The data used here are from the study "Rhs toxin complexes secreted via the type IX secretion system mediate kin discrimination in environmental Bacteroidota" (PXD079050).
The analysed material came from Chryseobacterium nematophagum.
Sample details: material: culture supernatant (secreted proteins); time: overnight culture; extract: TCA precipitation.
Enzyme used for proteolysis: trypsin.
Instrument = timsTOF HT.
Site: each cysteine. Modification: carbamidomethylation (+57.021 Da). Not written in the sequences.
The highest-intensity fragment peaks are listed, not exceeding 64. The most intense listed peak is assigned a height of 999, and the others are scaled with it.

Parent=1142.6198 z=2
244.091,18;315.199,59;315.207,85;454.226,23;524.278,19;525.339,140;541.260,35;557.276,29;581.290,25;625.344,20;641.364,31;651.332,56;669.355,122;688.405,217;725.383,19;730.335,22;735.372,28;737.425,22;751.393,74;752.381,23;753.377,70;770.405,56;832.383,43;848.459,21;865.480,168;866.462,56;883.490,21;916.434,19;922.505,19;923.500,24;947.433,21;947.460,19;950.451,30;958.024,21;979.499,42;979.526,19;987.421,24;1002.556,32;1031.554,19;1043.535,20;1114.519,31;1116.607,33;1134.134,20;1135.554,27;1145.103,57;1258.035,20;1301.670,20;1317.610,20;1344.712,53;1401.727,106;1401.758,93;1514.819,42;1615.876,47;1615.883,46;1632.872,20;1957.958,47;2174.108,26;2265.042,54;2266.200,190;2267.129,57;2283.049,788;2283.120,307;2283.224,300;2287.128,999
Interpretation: GAEIANLTIGDLNSNIYPIPAK (confidence 0.90)
PTMs: none; Chemical formula: C102H166N26O33; Measured neutral mass: 2283.225 Da
Peak identities: 315.199 = y3 | 525.339 = y5 | 641.364 = a7 | 669.355 = b7 | 688.405 = y6 | 752.381 = b8-H2O | 753.377 = b8-NH3 | 770.405 = b8 | 865.480 = b9-H2O | 866.462 = b9-NH3 | 883.490 = b9 | 922.505 = b10-H2O | 923.500 = b10-NH3 | 1002.556 = y9 | 1116.607 = y10 | 1344.712 = y12 | 1401.727 = y13 | 1514.819 = y14 | 1615.876 = y15